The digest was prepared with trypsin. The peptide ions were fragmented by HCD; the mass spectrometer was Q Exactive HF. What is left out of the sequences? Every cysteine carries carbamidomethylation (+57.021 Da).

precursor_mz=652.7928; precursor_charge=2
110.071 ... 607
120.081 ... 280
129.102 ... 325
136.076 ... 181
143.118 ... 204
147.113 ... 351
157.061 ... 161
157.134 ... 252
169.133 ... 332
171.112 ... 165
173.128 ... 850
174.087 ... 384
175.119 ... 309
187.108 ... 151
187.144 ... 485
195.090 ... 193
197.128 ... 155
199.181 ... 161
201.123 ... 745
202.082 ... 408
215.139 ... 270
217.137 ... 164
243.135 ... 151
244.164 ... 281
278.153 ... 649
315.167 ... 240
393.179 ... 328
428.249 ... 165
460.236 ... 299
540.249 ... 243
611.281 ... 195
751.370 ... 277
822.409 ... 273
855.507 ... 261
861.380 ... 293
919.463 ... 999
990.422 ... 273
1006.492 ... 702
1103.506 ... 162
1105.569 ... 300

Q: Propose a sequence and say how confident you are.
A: NSLESYAFN[Deamidated]MK
Confidence: high

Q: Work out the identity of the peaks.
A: Imm-F = 120.081, y1-H2O = 129.102, Imm-Y = 136.076, y1 = 147.113, a2 = 174.087, b2 = 202.082, y2 = 278.153, b3 = 315.167, y3 = 393.179, y4 = 540.249, y5 = 611.281, y7 = 861.380, y8 = 990.422, y9 = 1103.506

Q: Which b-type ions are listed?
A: b2 and b3.

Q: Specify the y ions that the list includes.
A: y1, y2, y3, y4, y5, y7, y8 and y9.